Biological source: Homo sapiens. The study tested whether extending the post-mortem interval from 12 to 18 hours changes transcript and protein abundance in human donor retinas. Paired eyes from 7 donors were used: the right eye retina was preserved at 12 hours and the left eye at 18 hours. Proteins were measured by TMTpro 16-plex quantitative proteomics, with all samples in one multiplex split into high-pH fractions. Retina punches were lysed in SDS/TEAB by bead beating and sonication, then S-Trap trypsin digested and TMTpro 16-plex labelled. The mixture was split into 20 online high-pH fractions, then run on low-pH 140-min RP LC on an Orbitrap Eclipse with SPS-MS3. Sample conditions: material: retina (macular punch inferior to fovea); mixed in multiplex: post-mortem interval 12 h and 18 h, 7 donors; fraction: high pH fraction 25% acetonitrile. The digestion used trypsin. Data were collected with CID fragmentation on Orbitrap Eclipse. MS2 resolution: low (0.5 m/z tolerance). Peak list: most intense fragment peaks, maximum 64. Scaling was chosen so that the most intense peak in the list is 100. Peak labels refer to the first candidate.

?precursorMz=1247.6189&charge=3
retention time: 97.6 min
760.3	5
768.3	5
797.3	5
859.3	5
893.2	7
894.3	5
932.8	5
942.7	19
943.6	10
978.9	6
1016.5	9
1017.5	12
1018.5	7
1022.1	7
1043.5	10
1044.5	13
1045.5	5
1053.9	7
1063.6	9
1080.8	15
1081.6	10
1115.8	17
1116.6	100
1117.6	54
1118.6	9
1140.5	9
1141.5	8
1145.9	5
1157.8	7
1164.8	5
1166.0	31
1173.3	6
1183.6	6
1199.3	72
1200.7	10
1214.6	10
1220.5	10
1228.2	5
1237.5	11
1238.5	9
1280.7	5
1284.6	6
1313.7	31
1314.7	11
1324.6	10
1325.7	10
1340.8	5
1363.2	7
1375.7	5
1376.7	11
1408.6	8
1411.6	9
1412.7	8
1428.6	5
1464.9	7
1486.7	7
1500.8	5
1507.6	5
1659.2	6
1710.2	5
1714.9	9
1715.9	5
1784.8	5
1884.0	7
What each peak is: 760.3 [y6] | 797.3 [b4] | 942.7 [b15^2] | 978.9 [y18^2] | 1017.5 [b6] | 1018.5 [b6+i] | 1043.5 [y9] | 1080.8 [b17^2] | 1115.8 [b18^2] | 1140.5 [y10] | 1141.5 [y10+i] | 1166.0 [b19^2] | 1220.5 [y11-NH3] | 1237.5 [y11] | 1238.5 [y11+i] | 1324.6 [y12] | 1325.7 [y12+i] | 1340.8 [b23-H2O^2] | 1411.6 [y13] | 1412.7 [y13+i] | 1428.6 [b10] | 1784.8 [b14] | 1884.0 [b15]
Peptide call: [TMTpro]-SYIEGYVPSQADVAVFEAVSSPPPADLC[Trioxidation]HALR
Confidence in the match: unlikely, 35%
Not ruled out: none
Neutral mass: 3739.835 Da